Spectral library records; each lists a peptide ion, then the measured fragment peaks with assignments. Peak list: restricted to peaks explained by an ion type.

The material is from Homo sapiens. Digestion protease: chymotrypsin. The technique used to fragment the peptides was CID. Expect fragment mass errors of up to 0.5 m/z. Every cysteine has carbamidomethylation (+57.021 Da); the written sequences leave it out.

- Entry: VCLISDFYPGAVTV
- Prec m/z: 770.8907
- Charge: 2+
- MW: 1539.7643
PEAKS
(543.3) 100 y6
(998.5) 86 b8
(706.4) 34 y7
(999.4) 26 b8 isotope
(835.4) 25 b7
(1322.6) 16 b12
(544.2) 15 y6 isotope
(707.4) 9 y7 isotope
(1055.5) 9 y10
(1223.6) 8 b11
(486.3) 7 b4
(1323.6) 5 b12 isotope
(1056.4) 5 y10 isotope
(853.4) 4 y8
(836.5) 4 b7 isotope
(373.2) 3 b3
(318.3) 3 y3
(1152.7) 3 b10
(1095.4) 3 b9
(817.4) 3 b7-H2O
(573.3) 2 b5
(1224.5) 2 b11 isotope
(555.3) 2 b5-H2O
Estimated confidence: firm, 99%

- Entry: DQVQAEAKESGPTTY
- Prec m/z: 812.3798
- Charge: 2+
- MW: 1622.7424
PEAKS
(1086.4) 100 b10
(722.0) 80 b14(2+)
(803.5) 56 prec-H2O(2+)
(999.5) 52 b9
(742.4) 47 b7
(1143.5) 44 b11
(538.3) 44 y5
(882.5) 40 y8
(1082.5) 38 y10
(671.3) 38 b6
(542.2) 27 b5
(1153.5) 24 y11
(690.9) 23 y13(2+)
(754.4) 22 y7
(1281.6) 21 y12
(1087.5) 15 b10 isotope
(725.4) 14 b7-NH3
(625.3) 13 y6
(1282.5) 11 y12 isotope
(1341.7) 11 b13
(870.6) 10 b8
(244.2) 10 b2
(481.2) 10 y4
(1064.4) 10 y10-H2O
(1154.7) 10 y11 isotope
(1000.5) 9 b9 isotope
(1068.6) 9 b10-H2O
Estimated confidence: firm, 99%